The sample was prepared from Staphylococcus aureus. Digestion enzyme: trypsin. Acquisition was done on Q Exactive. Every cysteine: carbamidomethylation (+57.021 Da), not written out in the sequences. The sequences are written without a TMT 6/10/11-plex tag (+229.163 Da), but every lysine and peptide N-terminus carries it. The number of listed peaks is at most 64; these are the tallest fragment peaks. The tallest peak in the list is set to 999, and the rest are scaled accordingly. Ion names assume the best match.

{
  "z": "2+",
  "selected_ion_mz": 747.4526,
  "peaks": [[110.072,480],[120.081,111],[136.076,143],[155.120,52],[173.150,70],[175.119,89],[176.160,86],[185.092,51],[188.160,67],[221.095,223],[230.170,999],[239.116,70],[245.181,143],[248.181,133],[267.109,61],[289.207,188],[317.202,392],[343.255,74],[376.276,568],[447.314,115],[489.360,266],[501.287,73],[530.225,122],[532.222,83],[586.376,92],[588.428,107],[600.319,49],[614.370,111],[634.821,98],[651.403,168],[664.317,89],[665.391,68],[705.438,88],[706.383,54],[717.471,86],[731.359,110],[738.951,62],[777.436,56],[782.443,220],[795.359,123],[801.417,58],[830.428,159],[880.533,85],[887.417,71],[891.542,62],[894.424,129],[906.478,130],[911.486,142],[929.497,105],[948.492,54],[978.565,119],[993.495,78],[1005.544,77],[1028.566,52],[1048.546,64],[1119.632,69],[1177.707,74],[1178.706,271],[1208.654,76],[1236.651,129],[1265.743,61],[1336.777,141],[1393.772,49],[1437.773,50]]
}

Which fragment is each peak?
y1+ +K 376.276, y2+ +I 489.360, y3+ +V 588.428, y4+ +E 717.471, y5+ +Y 880.533, y8+ +PSI 1177.707, b1+ +S 317.202, b3+ +PS 501.287, b4+ +I 614.370, b5+ +Y 777.436, b6+ +E 906.478, b7+ +V 1005.544, a1+ 289.207, a4+ 586.376, imm. Y 136.076, whole tag 230.170

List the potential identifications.
SPSIYEVIK (confident)